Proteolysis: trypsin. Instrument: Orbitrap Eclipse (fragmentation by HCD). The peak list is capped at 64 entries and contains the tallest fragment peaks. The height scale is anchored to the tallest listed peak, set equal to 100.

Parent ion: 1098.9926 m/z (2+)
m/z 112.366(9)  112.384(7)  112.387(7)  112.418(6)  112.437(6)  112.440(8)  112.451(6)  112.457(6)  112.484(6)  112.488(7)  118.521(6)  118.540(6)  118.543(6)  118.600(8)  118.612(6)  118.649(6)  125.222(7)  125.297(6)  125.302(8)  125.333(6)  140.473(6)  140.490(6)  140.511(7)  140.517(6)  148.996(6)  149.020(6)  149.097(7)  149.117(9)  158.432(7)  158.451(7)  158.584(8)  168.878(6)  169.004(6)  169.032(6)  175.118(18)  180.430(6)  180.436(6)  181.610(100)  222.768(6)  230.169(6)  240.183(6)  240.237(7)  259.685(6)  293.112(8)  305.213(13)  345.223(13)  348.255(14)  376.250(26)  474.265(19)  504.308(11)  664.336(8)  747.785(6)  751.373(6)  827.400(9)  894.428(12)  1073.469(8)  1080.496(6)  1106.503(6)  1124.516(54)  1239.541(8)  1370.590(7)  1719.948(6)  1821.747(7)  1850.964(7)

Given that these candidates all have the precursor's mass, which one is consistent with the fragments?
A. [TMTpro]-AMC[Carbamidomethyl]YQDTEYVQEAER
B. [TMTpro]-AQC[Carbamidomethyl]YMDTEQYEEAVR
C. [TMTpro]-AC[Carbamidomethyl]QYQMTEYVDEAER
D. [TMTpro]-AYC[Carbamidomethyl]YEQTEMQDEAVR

[TMTpro]-AQC[Carbamidomethyl]YMDTEQYEEAVR, option B.

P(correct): 0.99
Fragment annotation:
m/z 1124.52: y9
m/z 376.25: b1
m/z 474.27: y4
m/z 175.12: y1
m/z 348.26: a1
m/z 305.21: tag ion
m/z 345.22: y3
m/z 894.43: y7
m/z 504.31: b2
m/z 827.40: b4
m/z 1239.54: y10
m/z 1073.47: b6
m/z 664.34: b3
m/z 1370.59: y11
m/z 1821.75: y14
m/z 1106.50: y9-18